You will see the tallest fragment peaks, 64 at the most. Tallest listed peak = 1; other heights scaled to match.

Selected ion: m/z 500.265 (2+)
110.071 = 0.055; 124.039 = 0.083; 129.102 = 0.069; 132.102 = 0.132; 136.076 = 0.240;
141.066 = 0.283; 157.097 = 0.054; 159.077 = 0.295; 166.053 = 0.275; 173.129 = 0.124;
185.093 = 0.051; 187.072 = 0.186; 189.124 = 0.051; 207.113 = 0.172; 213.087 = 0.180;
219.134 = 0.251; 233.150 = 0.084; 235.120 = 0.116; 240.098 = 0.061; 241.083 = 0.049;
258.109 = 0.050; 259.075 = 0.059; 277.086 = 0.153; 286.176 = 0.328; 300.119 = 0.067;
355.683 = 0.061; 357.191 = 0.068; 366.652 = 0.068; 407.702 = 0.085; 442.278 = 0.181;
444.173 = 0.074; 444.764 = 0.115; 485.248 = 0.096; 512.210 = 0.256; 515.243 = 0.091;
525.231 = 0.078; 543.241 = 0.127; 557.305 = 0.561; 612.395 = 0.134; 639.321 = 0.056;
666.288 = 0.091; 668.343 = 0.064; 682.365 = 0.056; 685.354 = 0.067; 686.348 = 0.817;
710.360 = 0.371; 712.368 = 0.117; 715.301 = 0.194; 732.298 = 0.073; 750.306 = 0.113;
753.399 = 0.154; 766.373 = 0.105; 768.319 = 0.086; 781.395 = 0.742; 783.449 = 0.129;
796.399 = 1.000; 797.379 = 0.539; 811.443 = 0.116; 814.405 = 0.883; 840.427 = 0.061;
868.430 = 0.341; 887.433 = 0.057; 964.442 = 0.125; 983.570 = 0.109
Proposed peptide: AERQPGAASL [confident]
Modified residues: none; Molecular formula: C41H70N14O15; Taxon: Homo sapiens; Precursor neutral mass: 998.515 Da; Residues the ladder does not order: A1-R3, P5-G6
Peak annotations: 781.395 b8, 710.360 b7, 868.430 b9, 219.134 y2, 753.399 a8, 132.102 y1, 485.248 b4, 357.191 b3, 355.683 b7(2+), 682.365 a7, 639.321 b6
Apparently also in the isolation window: GEQEDRPGL (2+, m/z 500.74): 187.072 b2, 189.124 y2, 286.176 y3, 442.278 y4, 444.173 b4, 557.305 y5, 686.348 y6, 715.301 b6, 814.405 y7

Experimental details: Species sampled: Homo sapiens. Sample details: material: primary tumor tissue (large intestine); clinical group: colorectal adenocarcinoma; extract: HLA class I peptides (W6/32 immunoprecipitation). No digest: the peptides were measured without adding a protease. The instrument was Orbitrap Ascend.